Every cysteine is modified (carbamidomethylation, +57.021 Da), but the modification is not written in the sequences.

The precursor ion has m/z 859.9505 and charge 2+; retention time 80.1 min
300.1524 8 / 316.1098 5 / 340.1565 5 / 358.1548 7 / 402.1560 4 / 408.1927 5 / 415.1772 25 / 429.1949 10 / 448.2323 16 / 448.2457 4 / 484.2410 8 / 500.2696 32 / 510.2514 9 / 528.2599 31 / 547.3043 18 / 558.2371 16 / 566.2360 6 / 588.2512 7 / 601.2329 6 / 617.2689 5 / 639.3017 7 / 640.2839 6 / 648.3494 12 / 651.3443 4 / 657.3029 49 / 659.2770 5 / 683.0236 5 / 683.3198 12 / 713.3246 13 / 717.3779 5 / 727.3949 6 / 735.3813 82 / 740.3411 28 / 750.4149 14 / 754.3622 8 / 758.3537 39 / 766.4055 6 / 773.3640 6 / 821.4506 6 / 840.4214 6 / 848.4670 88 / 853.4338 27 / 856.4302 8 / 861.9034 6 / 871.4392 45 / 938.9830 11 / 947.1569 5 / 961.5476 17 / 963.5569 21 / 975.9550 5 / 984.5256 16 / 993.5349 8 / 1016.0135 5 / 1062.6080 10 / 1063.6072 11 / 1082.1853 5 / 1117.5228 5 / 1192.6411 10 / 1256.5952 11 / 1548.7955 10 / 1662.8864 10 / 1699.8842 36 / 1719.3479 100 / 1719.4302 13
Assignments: {"y4": 448.2457, "y5": 547.3043, "y6": 648.3494, "y7": 735.3813, "y8": 848.4670, "y9": 961.5476, "y10": 1062.6080, "y14": 1548.7955, "b3": 300.1524, "b4": 415.1772, "b5": 528.2599, "b6": 657.3029, "b7": 758.3537, "b8": 871.4392, "b9": 984.5256, "y7-H2O": 717.3779, "b5-H2O": 510.2514, "b6-H2O": 639.3017, "b7-H2O": 740.3411, "b8-H2O": 853.4338, "a5": 500.2696, "int(AED)": 316.1098, "int(AEDL)": 429.1949, "y10 iso1": 1063.6072}
Likeliest peptide: VAEDLETIISTVDSVK (near certain)
PTMs: none
Bond coverage: 11 of 15
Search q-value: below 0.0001
Measured neutral mass: 1717.886 Da

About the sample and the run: Protease: trypsin.